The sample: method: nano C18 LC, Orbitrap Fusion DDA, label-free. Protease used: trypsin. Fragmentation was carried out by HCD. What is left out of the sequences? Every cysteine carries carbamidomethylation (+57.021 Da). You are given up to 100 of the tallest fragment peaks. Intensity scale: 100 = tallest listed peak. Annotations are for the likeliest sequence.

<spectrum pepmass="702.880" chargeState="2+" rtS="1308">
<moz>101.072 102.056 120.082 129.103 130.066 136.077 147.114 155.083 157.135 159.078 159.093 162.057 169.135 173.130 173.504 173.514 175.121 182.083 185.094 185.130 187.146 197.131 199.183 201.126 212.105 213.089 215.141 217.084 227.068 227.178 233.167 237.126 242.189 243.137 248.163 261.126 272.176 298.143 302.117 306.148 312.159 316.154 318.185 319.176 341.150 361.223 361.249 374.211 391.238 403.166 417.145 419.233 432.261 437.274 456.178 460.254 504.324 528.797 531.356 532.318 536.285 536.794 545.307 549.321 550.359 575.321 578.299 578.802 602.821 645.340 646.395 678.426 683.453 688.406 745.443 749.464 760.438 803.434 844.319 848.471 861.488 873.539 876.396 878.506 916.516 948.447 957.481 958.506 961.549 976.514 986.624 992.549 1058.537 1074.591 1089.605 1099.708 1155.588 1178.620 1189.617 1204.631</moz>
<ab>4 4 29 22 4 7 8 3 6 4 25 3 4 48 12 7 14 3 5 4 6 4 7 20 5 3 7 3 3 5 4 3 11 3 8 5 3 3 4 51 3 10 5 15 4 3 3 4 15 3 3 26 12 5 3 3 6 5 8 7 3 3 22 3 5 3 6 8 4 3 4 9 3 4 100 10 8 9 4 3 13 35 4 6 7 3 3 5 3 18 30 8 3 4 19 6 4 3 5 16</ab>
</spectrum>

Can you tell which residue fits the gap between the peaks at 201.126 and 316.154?
Taking the difference yields 115.028, in agreement with aspartate (D), residue mass 115.027.

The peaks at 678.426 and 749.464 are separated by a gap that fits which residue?
It works out to 71.038, which fits alanine (A) (residue mass 71.037).

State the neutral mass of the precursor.
Evaluating 2 × (m/z − 1.00728) gives 1403.745 Da.

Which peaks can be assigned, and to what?
147.114 = y1 +K | 248.163 = y2 +T | 361.249 = y3 +I | 531.356 = y5 +GL | 678.426 = y6 +F | 749.464 = y7 +A | 878.506 = y8 +E | 992.549 = y9 +N | 1089.605 = y10 +P | 545.307 = y10^2 | 1204.631 = y11 +D | 602.821 = y11^2 | 201.126 = b2 +TV | 316.154 = b3 +D | 129.103 = y1-H2O | 861.488 = y8-NH3 | 536.794 = y10-NH3^2 | 298.143 = b3-H2O | 173.130 = a2 | 312.159 = internal-VDP | 318.185 = internal-FGL | 341.150 = internal-PNE | 456.178 = internal-DPNE | 102.056 = immonium E | 120.082 = immonium F

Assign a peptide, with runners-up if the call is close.
1) TVDPNEAFGLITK (0.99)

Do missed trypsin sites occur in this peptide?
Zero missed sites.

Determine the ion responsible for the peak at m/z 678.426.
The peak at m/z 678.426 comes from y6, that is, the last 6 residues (FGLITK), charge 1+.

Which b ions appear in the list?
b2 and b3.

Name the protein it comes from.
Tyrosine--tRNA ligase, cytoplasmic (TYS1, P36421), residues 6 to 18.